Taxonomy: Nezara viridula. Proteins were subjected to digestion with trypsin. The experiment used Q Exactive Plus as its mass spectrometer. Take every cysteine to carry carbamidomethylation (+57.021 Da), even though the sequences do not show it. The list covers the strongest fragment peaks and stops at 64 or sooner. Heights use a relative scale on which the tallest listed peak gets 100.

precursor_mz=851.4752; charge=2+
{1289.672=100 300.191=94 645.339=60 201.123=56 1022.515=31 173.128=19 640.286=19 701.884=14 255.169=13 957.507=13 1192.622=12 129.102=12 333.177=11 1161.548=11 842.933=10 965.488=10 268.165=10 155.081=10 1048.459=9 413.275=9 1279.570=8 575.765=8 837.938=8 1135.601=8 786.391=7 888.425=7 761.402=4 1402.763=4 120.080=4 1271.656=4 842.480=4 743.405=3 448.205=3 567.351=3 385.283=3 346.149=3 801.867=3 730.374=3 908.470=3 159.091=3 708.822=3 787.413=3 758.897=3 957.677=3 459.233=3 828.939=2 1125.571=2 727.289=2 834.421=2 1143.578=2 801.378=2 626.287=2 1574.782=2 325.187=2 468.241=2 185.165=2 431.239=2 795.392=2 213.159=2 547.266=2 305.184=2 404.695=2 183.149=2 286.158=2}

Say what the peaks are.
y3+ +GEK = 333.177; y4+ +D = 448.205; y5+ +V = 547.266; y7+ +TI = 761.402; y8+ +F = 908.470; y9+ +G = 965.488; y10+ +G = 1022.515; y11+ +I = 1135.601; y12+ +G = 1192.622; y13+ +P = 1289.672; y13++ = 645.339; y14+ +L = 1402.763; y14++ = 701.884; b2+ +SL = 201.123; b3+ +V = 300.191; b4+ +L = 413.275; b6+ +PG = 567.351; y1-H2O+ = 129.102; y13-H2O+ = 1271.656; a2+ = 173.128; a4+ = 385.283; internal-PG = 155.081; internal-LV-CO = 185.165; internal-LV = 213.159; internal-LPG = 268.165; internal-PGIG = 325.187; immonium F = 120.080

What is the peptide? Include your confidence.
SLVLPGIGGFTIVDGEK [99%]

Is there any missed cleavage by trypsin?
None.

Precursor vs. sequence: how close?
The computed m/z is 851.4747; the error is therefore +0.6 ppm.

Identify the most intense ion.
m/z 1289.672, ion y13+, the last 13 residues (PGIGGFTIVDGEK), charge 1+.